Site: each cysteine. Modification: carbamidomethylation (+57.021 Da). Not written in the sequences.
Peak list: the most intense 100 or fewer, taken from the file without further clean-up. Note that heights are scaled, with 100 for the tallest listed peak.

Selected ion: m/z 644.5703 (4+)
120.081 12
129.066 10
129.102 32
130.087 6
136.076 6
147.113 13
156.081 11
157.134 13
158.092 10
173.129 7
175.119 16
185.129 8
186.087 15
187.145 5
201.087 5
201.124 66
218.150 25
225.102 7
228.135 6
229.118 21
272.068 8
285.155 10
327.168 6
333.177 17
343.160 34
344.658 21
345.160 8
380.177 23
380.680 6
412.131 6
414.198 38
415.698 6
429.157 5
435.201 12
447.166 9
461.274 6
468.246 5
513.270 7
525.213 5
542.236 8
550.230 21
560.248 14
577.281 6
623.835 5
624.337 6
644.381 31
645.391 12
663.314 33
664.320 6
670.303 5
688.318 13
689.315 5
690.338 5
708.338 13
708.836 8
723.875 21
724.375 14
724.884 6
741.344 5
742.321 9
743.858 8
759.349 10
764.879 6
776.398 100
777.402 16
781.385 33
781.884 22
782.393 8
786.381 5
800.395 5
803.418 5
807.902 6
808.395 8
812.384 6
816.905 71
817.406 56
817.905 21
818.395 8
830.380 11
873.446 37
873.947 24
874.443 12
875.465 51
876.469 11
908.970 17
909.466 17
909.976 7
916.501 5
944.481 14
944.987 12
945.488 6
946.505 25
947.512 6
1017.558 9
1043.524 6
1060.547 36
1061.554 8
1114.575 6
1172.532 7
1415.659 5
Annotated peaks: y1 +K = 147.113, y2 +A = 218.150, y3 +D = 333.177, y4 +K = 461.274, y11++ = 623.835, y13++ +AE = 723.875, y14++ +D = 781.385, y15++ +A = 816.905, y16++ +I = 873.446, y17++ +A = 908.970, y18++ +A = 944.481, b4 = 447.166, b5 +L = 560.248, b6 +Q = 688.318, b7 +A = 759.349, b8 +A = 830.380, y1-H2O = 129.102, y1-NH3 = 130.087, y2-NH3 = 201.124, y15-H2O++ = 807.902, y15-NH3++ = 808.395, b2-NH3 = 272.068, b4-H2O = 429.157, b5-H2O = 542.236, b6-H2O = 670.303, b7-H2O = 741.344, b7-NH3 = 742.321, b8-H2O = 812.384, y11++ isotope = 624.337, y13++ isotope = 724.375, y14++ isotope = 781.884, y14++ 2nd isotope = 782.393, y15++ isotope = 817.406, y15++ 2nd isotope = 817.905, y16++ isotope = 873.947, y16++ 2nd isotope = 874.443, y17++ isotope = 909.466, y18++ isotope = 944.987, y18++ 2nd isotope = 945.488
Best hit: QCASLQAAIADAEQRGEMALKDAK - very strong, 99%
Formula: C105H179N33O38S2
Precursor mass error: -0.4 ppm
Matched intensity: 45%
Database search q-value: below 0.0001
Protein: Keratin, type II cytoskeletal 6C (KRT6C, P48668)
Residues: 401-424
Residues the ladder does not order: Q1-S4, A12-E13, Q14-L20

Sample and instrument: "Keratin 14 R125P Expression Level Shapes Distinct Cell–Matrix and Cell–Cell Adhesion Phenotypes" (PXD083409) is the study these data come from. Organism of origin: Homo sapiens. Sample conditions: material: integrin adhesion complexes from keratinocytes; time: 72 h culture; extract: DTBP-crosslinked integrin adhesion complex isolation, in-gel trypsin digestion. Cleavage enzyme: trypsin. For these measurements the instrument was Q Exactive HF.